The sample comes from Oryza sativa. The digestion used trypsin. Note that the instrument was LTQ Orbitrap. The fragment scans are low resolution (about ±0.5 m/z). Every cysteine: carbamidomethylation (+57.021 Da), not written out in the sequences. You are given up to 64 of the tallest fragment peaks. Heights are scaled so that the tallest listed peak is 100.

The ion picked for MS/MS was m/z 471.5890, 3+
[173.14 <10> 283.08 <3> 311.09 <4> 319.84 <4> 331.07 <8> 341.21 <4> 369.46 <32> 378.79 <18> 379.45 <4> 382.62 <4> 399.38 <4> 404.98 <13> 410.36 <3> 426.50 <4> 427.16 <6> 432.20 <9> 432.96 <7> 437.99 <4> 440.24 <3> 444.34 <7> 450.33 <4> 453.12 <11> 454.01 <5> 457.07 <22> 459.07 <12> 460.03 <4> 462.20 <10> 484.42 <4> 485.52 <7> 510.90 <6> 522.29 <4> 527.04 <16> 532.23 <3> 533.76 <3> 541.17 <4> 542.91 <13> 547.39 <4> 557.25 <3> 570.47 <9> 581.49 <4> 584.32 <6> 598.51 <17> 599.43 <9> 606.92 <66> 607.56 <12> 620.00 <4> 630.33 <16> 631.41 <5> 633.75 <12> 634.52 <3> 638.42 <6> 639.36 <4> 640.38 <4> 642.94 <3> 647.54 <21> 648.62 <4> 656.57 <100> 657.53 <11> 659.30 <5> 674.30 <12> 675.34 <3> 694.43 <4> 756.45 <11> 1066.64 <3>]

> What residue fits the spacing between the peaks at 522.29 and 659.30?
The peaks are 137.01 apart, matching histidine (H) with residue mass 137.06.

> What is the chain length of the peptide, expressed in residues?
The peptide is 12 residues long.

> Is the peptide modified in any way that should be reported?
No.

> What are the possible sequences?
{"TVKDVNPHEFVK": 0.99}

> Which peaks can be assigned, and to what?
| m/z | ion |
|---|---|
| 522.29 | y4 |
| 659.30 | y5 |
| 756.45 | y6 |
| 378.79 | y6²⁺ |
| 485.52 | y8²⁺ |
| 542.91 | y9²⁺ |
| 606.92 | y10²⁺ |
| 404.98 | y10³⁺ |
| 656.57 | y11²⁺ |
| 444.34 | b4 |
| 510.90 | b9²⁺ |
| 584.32 | b10²⁺ |
| 633.75 | b11²⁺ |
| 647.54 | y11-H2O²⁺ |
| 173.14 | a2 |